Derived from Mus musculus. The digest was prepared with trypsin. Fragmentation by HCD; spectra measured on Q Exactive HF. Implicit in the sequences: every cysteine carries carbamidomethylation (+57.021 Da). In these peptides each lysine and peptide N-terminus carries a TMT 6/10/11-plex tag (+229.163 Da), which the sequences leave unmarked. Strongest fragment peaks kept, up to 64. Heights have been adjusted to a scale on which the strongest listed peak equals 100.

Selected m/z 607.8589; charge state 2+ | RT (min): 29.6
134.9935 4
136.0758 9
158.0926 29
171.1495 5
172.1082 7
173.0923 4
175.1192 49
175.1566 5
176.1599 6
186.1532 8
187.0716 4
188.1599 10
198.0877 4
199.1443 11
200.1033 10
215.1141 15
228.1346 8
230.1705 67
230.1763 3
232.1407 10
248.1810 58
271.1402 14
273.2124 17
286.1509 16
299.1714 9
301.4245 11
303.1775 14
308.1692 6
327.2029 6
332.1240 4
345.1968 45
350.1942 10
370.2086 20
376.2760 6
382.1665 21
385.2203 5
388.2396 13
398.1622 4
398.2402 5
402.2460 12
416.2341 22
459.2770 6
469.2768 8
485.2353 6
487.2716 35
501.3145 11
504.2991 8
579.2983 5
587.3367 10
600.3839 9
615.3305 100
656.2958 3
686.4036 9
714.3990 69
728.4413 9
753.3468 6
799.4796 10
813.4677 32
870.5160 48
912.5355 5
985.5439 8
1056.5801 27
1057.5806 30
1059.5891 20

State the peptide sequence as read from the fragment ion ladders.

Precursor m/z = 607.8589, charge = 2+, neutral mass = 1213.703 Da.

y ladder (C-terminus first), start = water + proton (19.018):
y1 175.1192: +156.1014 = R
y2 232.1407: +57.0215 = G
y3 303.1775: +71.0368 = A
y4 402.2460: +99.0685 = V
y5 501.3145: +99.0685 = V
y6 600.3839: +99.0694 = V
y7 728.4413: +128.0574 = Q
y8 799.4796: +71.0383 = A
y9 870.5160: +71.0364 = A
Whole peptide (MH+) minus the last y ion: 344.19 = D with the terminal +229.16

The b ladder begins at 1.007 (a proton) and is read from the N-terminus:
b1 345.1968: +344.1895 = D with the terminal +229.16
b2 416.2341: +71.0373 = A
b3 487.2716: +71.0375 = A
b4 615.3305: +128.0589 = Q
b5 714.3990: +99.0685 = V
b6 813.4677: +99.0687 = V
b7 912.5355: +99.0678 = V
Step from the final b ion to the whole peptide (MH+ - H2O): 284.16 = possibly Q + R

matched_peptide = DAAQVVVAGR; calculated_mass = 1213.698 Da.

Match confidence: firm
Assigned peaks: 175.1192 (y1 +R), 232.1407 (y2 +G), 303.1775 (y3 +A), 402.2460 (y4 +V), 501.3145 (y5 +V), 600.3839 (y6 +V), 728.4413 (y7 +Q), 799.4796 (y8 +A), 870.5160 (y9 +A), 345.1968 (b1 +D), 416.2341 (b2 +A), 487.2716 (b3 +A), 615.3305 (b4 +Q), 714.3990 (b5 +V), 813.4677 (b6 +V), 912.5355 (b7 +V), 158.0926 (y1-NH3), 215.1141 (y2-NH3), 286.1509 (y3-NH3), 385.2203 (y4-NH3), 388.2396 (a2), 459.2770 (a3), 587.3367 (a4), 686.4036 (a5), 171.1495 (int(VV-CO)), 172.1082 (int(AQ-CO)), 199.1443 (int(VV)), 200.1033 (int(AQ)), 228.1346 (int(QV)), 271.1402 (int(AAQ)), 299.1714 (int(AQV)), 327.2029 (int(QVV)), 370.2086 (int(AAQV)), 398.2402 (int(AQVV)), 230.1705 (cleaved tag)